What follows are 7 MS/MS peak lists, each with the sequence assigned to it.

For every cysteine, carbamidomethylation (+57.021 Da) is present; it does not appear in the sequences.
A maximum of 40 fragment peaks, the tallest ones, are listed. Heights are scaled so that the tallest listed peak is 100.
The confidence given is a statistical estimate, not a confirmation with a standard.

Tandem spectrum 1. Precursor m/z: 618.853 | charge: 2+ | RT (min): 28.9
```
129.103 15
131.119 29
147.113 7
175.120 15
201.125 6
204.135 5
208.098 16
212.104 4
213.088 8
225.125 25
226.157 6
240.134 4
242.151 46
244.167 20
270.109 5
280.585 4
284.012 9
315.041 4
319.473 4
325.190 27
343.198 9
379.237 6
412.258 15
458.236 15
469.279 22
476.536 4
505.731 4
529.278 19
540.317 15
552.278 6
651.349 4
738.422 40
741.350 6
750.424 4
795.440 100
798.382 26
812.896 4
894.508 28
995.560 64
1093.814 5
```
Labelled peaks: y1-H2O = 129.10; y1 = 147.11; internal-TV = 201.13; b2-NH3 = 225.13; y2-H2O = 226.16; b2 = 242.15; y2 = 244.17; b3-H2O = 325.19; b3 = 343.20; y4 = 412.26; y5 = 469.28; y6 = 540.32; y8 = 738.42; b8-H2O = 750.42; y9 = 795.44; y10 = 894.51; y11 = 995.56
Proposed sequence: LQTVGPTAGPAPK
Assignment confidence: 0.99
Other contenders: n/a
Mods: none; Bond coverage: 9 of 12; Source protein: Uncharacterized protein KIAA2013 (KIAA2013, Q8IYS2); Protein's organism: Homo sapiens

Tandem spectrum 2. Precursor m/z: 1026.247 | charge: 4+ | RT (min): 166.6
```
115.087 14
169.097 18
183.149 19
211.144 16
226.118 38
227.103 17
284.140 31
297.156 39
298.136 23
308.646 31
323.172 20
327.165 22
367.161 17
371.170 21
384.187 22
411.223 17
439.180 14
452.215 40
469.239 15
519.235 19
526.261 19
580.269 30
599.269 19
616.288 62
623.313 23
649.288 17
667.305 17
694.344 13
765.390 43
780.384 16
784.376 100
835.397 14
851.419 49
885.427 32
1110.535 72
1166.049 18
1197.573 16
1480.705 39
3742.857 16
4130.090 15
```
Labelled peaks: a2 = 115.09; internal-AP = 169.10; internal-PL-CO = 183.15; internal-PL = 211.14; internal-PQ = 226.12; internal-PE = 227.10; internal-PW = 284.14; internal-PAQ = 297.16; y5^2 = 308.65; internal-PPQ = 323.17; internal-PQT = 327.17; internal-PWS = 371.17; internal-PAQS = 384.19; internal-PLAE = 411.22; internal-PDPE = 439.18; internal-EPPQ = 452.22; y4 = 519.24; b6 = 526.26; internal-PPQEQ = 580.27; y5-NH3 = 599.27; y5 = 616.29; b7 = 623.31; internal-PPQEQS = 667.31; b8 = 694.34; b9 = 765.39; y7 = 784.38; y8 = 885.43; y10 = 1110.54; y21^2 = 1166.05; y11 = 1197.57; y13 = 1480.71
Proposed sequence: AAPAQSPAAPDPEASPLAEPPQEQSLAPWSPQTPAPPCSR
Assignment confidence: 0.90
Other contenders: n/a
Mods: only the fixed ones; Bond coverage: 12 of 39; Source protein: Serine beta-lactamase-like protein LACTB, mitochondrial (LACTB, P83111); Protein's organism: Homo sapiens

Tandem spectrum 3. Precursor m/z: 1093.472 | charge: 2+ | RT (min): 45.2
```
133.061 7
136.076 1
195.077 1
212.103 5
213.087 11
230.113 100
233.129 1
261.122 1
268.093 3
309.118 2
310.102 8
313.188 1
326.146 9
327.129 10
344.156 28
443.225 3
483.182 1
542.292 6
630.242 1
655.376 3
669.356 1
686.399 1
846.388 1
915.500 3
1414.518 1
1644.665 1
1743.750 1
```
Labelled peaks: y1 = 133.06; imm Y = 136.08; y2-H2O = 212.10; y2-NH3 = 213.09; y2 = 230.11; internal-PY-CO = 233.13; internal-PY = 261.12; internal-VVN = 313.19; y3-H2O = 326.15; y3-NH3 = 327.13; y3 = 344.16; y4 = 443.23; y5 = 542.29; b7-H2O = 630.24; y6 = 655.38; y8 = 915.50; b15 = 1644.67
Proposed sequence: GSTEGSESYEEDPYLVVNPN
Assignment confidence: 0.90
Other contenders: n/a
Mods: none; Bond coverage: 7 of 19; Source protein: DNA replication licensing factor MCM6 (MCM6, Q14566); Protein's organism: Homo sapiens

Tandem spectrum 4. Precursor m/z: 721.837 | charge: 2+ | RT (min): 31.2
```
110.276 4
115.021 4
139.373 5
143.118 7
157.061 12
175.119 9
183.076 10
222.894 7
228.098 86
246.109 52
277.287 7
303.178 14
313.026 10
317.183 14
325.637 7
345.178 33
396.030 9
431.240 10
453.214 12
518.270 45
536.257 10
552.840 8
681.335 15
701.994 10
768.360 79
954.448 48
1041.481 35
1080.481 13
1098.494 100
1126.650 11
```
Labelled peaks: b2-H2O = 157.06; y1 = 175.12; b3-H2O = 228.10; b3 = 246.11; y2 = 303.18; a4 = 317.18; b4 = 345.18; y3 = 431.24; y4 = 518.27; y5 = 681.34; y6 = 768.36; y7 = 954.45; y8 = 1041.48; y9-H2O = 1080.48; y9 = 1098.49
Proposed sequence: SSAVGSWSYSQQR
Assignment confidence: 0.99
Other contenders: n/a
Mods: none; Bond coverage: 10 of 12

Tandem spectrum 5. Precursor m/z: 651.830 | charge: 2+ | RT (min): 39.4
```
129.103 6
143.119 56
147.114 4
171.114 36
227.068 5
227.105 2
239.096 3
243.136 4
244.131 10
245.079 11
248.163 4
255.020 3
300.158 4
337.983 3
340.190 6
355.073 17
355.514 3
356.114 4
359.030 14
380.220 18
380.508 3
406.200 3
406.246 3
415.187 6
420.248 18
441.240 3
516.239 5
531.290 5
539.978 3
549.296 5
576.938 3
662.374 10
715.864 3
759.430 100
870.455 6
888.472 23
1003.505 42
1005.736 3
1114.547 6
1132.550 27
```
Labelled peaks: y1-H2O = 129.10; a2 = 143.12; y1 = 147.11; b2 = 171.11; internal-ED-H2O = 227.07; internal-EP = 227.11; internal-LE = 243.14; internal-ED = 245.08; y2 = 248.16; b3 = 300.16; internal-EPL = 340.19; y7^2 = 380.22; b4 = 415.19; y4 = 420.25; internal-PLET = 441.24; y5 = 549.30; y6 = 662.37; y7 = 759.43; y8-H2O = 870.46; y8 = 888.47; y9 = 1003.51; y10-H2O = 1114.55; y10 = 1132.55
Proposed sequence: GLEDEPLETATK
Assignment confidence: 0.99
Other contenders: n/a
Mods: none; Bond coverage: 9 of 11; Source protein: Erlin-2 (ERLIN2, O94905); Protein's organism: Homo sapiens

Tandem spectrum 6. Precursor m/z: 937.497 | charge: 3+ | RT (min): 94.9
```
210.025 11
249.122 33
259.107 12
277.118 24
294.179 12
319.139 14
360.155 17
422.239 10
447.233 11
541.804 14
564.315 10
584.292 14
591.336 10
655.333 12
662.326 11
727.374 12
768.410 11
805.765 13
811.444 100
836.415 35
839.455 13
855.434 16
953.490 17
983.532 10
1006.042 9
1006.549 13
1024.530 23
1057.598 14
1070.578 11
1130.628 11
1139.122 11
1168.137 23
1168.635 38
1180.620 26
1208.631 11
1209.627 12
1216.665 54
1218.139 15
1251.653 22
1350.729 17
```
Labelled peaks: a2 = 249.12; b2-H2O = 259.11; b2 = 277.12; internal-PPV = 294.18; y2 = 319.14; b3-H2O = 360.16; internal-PPVQ = 422.24; y3 = 447.23; internal-PPVQAA = 564.32; y4 = 584.29; y5 = 655.33; y6 = 768.41; y23^3 = 811.44; y7 = 839.46; y8 = 953.49; y19^2 = 1006.04; y19^2 isotope = 1006.55; y9 = 1024.53; y22^2 = 1168.14; y22^2 isotope = 1168.64; y11 = 1180.62; y23^2 = 1216.67; y12 = 1251.65; y13 = 1350.73
Proposed sequence: EFTPPVQAAYQKVVAGVANALAHKYH via the M+1 peak
Assignment confidence: 0.90
Other contenders: n/a
Mods: none; Bond coverage: 15 of 25; Source protein: Hemoglobin subunit beta (HBB, P68871); Protein's organism: Homo sapiens

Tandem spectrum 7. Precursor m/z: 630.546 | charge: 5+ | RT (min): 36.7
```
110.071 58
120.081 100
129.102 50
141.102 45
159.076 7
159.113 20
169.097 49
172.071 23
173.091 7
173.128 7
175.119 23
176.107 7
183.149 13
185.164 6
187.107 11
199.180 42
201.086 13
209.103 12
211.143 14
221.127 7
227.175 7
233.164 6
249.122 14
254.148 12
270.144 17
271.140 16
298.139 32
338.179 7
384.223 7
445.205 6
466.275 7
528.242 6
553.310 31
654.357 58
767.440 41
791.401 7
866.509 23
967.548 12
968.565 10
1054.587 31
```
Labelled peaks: imm H = 110.07; imm F = 120.08; internal-PA-CO = 141.10; internal-AS = 159.08; internal-SV-CO = 159.11; internal-PA = 169.10; internal-AE-CO = 173.09; y1 = 175.12; a2 = 183.15; internal-SV = 187.11; internal-AE = 201.09; internal-HA = 209.10; b2 = 211.14; internal-FT-CO = 221.13; internal-FT = 249.12; internal-TPA = 270.14; internal-PAE = 298.14; y2 = 338.18; y6^2 = 384.22; internal-PAEF = 445.21; y3 = 466.28; y4 = 553.31; y5 = 654.36; y6 = 767.44; y7 = 866.51; y8 = 967.55; y9 = 1054.59
Proposed sequence: LPAEFTPAVHASLDKFLASVSTVLTSKYR
Assignment confidence: 0.90
Other contenders: n/a
Mods: none; Bond coverage: 10 of 28; Source protein: Hemoglobin subunit alpha (HBA1, P69905); Protein's organism: Homo sapiens

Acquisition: organism=Homo sapiens. The fragmentation method was HCD.